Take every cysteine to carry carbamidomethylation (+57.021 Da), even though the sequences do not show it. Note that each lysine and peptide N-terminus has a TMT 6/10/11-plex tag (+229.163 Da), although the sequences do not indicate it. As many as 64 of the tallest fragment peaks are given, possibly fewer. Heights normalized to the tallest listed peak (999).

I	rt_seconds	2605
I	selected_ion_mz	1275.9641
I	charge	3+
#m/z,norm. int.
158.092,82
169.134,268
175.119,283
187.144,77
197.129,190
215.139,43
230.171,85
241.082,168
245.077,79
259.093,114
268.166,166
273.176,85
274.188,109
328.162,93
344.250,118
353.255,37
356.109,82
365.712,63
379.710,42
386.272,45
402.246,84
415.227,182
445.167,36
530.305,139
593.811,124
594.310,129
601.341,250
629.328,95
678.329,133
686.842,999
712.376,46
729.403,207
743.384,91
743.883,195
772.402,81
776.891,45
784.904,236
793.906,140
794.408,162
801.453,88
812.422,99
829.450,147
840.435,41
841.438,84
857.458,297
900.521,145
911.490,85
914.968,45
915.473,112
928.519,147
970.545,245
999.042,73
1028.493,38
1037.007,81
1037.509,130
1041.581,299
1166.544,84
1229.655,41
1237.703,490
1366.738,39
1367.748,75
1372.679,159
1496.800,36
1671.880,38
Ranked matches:
#1 RGNNSAVGSNADLTIEEDEEEEPVALQQAQQVR, probability 0.99
PTMs: only the fixed ones
Molecular formula: C154[13C]4H258N47[15N]O62
Calculated mass: 3824.8616 Da
Error: +2.3 ppm
Matched intensity: 86%
Bonds covered: 22 of 32
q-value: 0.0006
Source protein: Caveolae-associated protein 2 (Cavin2, Q63918)
Residues: 355-387
Labelled peaks: 158.092 is y1-17, 169.134 is int. PV-28, 175.119 is y1, 187.144 is int. LT-28, 197.129 is int. PV, 215.139 is int. LT, 230.171 is whole tag, 241.082 is int. EE-18, 245.077 is int. ED, 259.093 is int. EE, 268.166 is int. PVA, 274.188 is y2, 328.162 is int. QQA, 379.710 is b5^2+, 386.272 is b1, 402.246 is y3, 415.227 is b6^2+, 530.305 is y4, 593.811 is b10^2+, 594.310 is b10^2+ isotope, 601.341 is y5, 629.328 is b11^2+, 678.329 is b12-17^2+, 686.842 is b12^2+, 712.376 is y6-17, 729.403 is y6, 743.384 is b13^2+, 784.904 is b14-18^2+, 793.906 is b14^2+, 794.408 is b14^2+ isotope, 801.453 is a6, 812.422 is b6-17, 829.450 is b6, 840.435 is y7-17, 841.438 is b15-18^2+, 857.458 is y7, 900.521 is a7, 911.490 is b7-17, 914.968 is b16^2+, 928.519 is b7, 970.545 is y8, 1028.493 is b18-17^2+, 1037.007 is b18^2+, 1037.509 is b18^2+ isotope, 1041.581 is y9, 1237.703 is y11, 1366.738 is y12, 1372.679 is b12

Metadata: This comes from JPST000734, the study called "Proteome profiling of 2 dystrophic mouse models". The biological material was derived from Mus musculus. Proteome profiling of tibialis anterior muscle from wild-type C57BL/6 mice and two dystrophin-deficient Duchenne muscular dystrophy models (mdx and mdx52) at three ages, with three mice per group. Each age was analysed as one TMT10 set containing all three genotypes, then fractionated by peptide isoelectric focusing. Conditions of this sample: strain: C57BL/6 background; material: tibialis anterior muscle; health: mixed: healthy and Duchenne muscular dystrophy models; multiplexed genotypes: wild type, mdx, mdx52 (3 mice each); fraction: IEF fraction 22. Enzyme used for proteolysis: trypsin. Acquired on Q Exactive with HCD.